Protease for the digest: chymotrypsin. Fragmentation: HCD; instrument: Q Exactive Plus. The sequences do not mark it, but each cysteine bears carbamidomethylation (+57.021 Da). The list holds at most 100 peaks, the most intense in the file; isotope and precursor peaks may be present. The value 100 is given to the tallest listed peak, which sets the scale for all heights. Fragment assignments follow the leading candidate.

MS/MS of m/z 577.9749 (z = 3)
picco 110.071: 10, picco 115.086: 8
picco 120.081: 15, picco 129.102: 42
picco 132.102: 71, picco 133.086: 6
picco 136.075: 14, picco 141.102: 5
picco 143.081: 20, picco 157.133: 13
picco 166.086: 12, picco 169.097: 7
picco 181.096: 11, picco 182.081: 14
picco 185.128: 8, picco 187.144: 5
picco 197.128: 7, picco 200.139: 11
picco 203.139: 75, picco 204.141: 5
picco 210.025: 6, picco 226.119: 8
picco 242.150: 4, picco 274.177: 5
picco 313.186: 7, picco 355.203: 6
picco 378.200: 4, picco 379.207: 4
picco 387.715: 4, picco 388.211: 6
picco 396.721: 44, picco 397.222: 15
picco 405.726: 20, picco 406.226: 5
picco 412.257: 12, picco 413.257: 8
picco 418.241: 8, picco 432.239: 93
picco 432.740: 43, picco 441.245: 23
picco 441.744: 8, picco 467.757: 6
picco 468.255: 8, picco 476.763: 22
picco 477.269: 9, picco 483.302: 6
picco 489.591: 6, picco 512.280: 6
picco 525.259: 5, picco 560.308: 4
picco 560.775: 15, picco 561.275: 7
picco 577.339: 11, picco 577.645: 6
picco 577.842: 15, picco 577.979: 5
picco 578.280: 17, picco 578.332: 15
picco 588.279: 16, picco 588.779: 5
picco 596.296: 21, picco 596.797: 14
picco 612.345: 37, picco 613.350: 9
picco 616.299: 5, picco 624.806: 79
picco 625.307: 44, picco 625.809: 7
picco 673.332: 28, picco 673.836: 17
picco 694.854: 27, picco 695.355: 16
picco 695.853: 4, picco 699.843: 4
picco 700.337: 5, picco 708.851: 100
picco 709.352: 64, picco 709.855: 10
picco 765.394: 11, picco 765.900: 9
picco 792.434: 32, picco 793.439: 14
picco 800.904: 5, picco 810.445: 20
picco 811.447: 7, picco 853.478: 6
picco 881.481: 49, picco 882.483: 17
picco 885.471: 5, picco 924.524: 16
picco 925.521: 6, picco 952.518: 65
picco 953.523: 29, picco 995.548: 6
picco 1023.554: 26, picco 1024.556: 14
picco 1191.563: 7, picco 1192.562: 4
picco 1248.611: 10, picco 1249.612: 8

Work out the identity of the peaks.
[(110.071, "imm(H)"), (132.102, "y1"), (185.128, "y2-H2O"), (203.139, "y2"), (204.141, "y2 iso1"), (226.119, "int. AGP"), (242.150, "b2"), (379.207, "b3"), (525.259, "b8++"), (560.775, "b9++"), (561.275, "b9++ iso1"), (577.979, "parent+++"), (596.296, "b10++"), (596.797, "b10++ iso1"), (616.299, "b11-NH3++"), (624.806, "b11++"), (625.307, "b11++ iso1"), (625.809, "b11++ iso2"), (673.332, "b12++"), (673.836, "b12++ iso1"), (699.843, "b13-H2O++"), (700.337, "b13-NH3++"), (708.851, "b13++"), (709.352, "b13++ iso1"), (709.855, "b13++ iso2"), (765.394, "b14++"), (765.900, "b14++ iso1"), (800.904, "b15++"), (1248.611, "b11"), (1249.612, "b11 iso1")]

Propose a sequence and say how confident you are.
LQHQQREEAAGPALAL
Chance of being right: 99%

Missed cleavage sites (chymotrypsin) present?
2 missed: after L1 and L14.

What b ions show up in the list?
b2, b3, b8, b9, b10, b11, b12, b13, b14 and b15.